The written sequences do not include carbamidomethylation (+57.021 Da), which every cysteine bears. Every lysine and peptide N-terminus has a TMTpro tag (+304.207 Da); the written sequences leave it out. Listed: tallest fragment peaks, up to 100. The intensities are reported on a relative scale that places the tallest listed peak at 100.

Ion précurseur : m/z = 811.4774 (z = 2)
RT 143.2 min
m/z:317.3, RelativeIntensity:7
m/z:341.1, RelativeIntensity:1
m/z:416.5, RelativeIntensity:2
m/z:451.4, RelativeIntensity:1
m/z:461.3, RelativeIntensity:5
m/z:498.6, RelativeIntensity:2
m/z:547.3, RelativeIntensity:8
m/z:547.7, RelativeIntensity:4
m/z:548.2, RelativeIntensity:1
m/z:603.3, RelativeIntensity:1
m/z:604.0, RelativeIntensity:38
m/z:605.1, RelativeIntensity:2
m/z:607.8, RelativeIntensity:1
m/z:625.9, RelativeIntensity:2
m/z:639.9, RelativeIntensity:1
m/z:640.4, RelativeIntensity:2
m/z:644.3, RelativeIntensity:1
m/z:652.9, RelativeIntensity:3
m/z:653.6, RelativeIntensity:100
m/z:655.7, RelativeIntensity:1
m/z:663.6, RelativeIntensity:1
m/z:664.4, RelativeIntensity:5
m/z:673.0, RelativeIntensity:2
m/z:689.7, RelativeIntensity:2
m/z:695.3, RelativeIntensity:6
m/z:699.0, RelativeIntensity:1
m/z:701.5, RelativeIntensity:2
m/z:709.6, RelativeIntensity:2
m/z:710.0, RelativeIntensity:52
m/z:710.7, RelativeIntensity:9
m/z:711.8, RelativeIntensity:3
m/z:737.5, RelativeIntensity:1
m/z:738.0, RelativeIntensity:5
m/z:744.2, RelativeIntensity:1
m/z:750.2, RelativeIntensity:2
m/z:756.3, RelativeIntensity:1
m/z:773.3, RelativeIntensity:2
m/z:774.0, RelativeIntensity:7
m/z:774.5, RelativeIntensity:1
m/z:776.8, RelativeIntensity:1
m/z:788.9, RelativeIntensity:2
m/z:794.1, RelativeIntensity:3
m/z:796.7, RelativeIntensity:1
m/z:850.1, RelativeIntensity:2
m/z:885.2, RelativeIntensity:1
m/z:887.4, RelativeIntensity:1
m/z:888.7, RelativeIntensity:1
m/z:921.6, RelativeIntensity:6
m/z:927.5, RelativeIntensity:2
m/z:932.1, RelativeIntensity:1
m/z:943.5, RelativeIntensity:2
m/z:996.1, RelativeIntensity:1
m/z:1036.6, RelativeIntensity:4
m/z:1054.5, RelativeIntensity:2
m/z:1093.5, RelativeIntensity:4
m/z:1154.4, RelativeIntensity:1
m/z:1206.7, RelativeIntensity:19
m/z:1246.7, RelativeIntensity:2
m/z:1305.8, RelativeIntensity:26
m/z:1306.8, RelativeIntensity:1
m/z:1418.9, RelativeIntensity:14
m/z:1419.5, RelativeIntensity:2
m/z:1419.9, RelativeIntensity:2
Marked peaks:
- 317.3: y3
- 416.5: y4
- 927.5: y9
- 695.3: b3
- 921.6: b5
- 1036.6: b6
- 1093.5: b7
- 1206.7: b8
- 1305.8: b9
- 1418.9: b10
- 1306.8: b9 isotope
Likeliest peptide: YQVLLDGLVLQG - secure
Mods: only the fixed ones
Chemical formula: C69[13C]7H125N15[15N]2O21
Intensity explained: 23%
Cleavages seen: 7 of 11
From protein: V-type proton ATPase subunit E 1 (Atp6v1e1, P50518)
Location: 112-123
Species: Mus musculus
Measured neutral mass: 1620.940 Da

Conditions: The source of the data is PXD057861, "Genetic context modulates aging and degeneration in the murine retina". The sample originates from Mus musculus. Experimental condition: material: retina; mixed conditions: nine mouse strains at 4, 12 and 18 months, both sexes, plus pooled carrier channel. The digestion used trypsin. Acquired on Orbitrap Eclipse with CID. Expect fragment mass errors of up to 0.5 m/z.